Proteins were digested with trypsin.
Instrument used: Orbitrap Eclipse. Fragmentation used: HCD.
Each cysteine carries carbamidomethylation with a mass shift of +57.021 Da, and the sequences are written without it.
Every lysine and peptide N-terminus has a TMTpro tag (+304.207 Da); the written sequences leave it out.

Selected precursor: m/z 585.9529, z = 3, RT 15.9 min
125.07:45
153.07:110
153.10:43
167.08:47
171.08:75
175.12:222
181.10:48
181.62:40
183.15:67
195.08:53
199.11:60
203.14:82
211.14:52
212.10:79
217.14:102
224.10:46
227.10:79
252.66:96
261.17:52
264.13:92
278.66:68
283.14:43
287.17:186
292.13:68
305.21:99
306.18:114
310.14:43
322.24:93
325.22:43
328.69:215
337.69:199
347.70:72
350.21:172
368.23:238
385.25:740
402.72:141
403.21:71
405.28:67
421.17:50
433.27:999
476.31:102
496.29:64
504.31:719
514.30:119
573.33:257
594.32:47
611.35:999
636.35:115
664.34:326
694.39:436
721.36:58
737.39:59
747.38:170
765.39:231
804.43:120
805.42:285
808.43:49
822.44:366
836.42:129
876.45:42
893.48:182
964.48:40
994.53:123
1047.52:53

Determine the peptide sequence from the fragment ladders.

The precursor m/z of 585.9529 at charge 3+ translates to a neutral mass of 1754.837 Da.

y ions, from the C-terminus, starting at water plus a proton (19.018):
y1 175.12: +156.10 = R
y3 385.25: +210.13 = a gap consistent with L/I + P
y4 514.30: +129.05 = E
y5 611.35: +97.05 = P
Delta (MH+ - last y): 1144.49 = a gap (residues unknown)

b ladder, read from the N-terminal end, beginning with a proton (1.007):
b1 433.27: +432.26 = Q with the terminal +304.21
b2 504.31: +71.04 = A
b3 664.34: +160.03 = C(+57.02)
b4 765.39: +101.05 = T
b5 836.42: +71.03 = A
b6 964.48: +128.06 = Q

Between the cleavages of b 964.48 and y 611.35, by the precursor mass: 181.02 = T(+79.97)

Result: QACTAQT(+79.97)PE{210.13}R, incomplete where a mass is shown.

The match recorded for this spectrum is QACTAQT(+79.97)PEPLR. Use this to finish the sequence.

210.13 = PL (calculated 210.137)
Whole peptide: calculated 1754.835 Da, measured 1754.837.

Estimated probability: 99%
Peak identities: 175.12 y1; 183.15 internal PL-CO; 199.11 internal PE-CO; 211.14 internal PL; 227.10 internal PE; 305.21 intact tag; 306.18 y5++; 347.70 y6-H3PO4++; 368.23 y3-NH3; 385.25 y3; 405.28 a1; 433.27 b1; 476.31 a2; 496.29 y4-H2O; 504.31 b2; 514.30 y4; 594.32 y5-NH3; 611.35 y5; 636.35 a3; 664.34 b3; 694.39 y6-H3PO4; 737.39 a4; 747.38 b4-H2O; 765.39 b4; 808.43 a5; 822.44 y7-H3PO4; 836.42 b5; 893.48 y8-H3PO4; 964.48 b6; 994.53 y9-H3PO4; 1047.52 b7-H3PO4